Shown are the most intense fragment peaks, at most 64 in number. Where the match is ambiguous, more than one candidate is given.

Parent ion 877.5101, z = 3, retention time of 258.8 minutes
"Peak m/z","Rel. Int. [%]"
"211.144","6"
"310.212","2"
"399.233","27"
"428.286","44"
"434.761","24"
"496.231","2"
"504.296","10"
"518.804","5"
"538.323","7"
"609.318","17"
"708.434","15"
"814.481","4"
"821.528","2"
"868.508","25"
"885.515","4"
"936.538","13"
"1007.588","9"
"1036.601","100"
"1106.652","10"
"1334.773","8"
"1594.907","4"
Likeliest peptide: NKGVPLVLDAVIDFLPAPTEIPAIK - very likely, 90%
Modifications: none | Elemental formula: C124H204N28O34 | Calculated mass: 2629.5095 Da | Precursor error: -0.4 ppm | Explained intensity: 97% | Bond coverage: 10 of 24 | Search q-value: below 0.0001 | Taxon: Pseudomonas putida | Measured neutral mass: 2629.508 Da
Fragment assignments: 428.286 [y4]; 868.508 [y8]; 434.761 [y8 2+]; 1036.601 [y10]; 518.804 [y10 2+]; 399.233 [b4]; 708.434 [b7]; 821.528 [b8]; 936.538 [b9]; 1007.588 [b10]; 504.296 [b10 2+]; 1106.652 [b11]; 1334.773 [b13]; 1594.907 [b15]; 211.144 [PL internal]; 310.212 [VPL internal]; 538.323 [PLVLD internal]; 609.318 [PAPTEI internal]

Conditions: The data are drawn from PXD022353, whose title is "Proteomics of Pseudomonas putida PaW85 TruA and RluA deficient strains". Organism(s): Pseudomonas putida KT2440. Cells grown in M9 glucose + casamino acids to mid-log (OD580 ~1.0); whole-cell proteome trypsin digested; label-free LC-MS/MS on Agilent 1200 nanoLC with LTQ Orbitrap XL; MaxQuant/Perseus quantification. Recorded for this sample: strain: PaW85 (KT2440 isogenic); material: whole cells; genotype: rluA deletion; medium: M9 glucose + casamino acids; time: mid-log phase. Protein digestion was performed with trypsin. The instrument used was LTQ Orbitrap XL.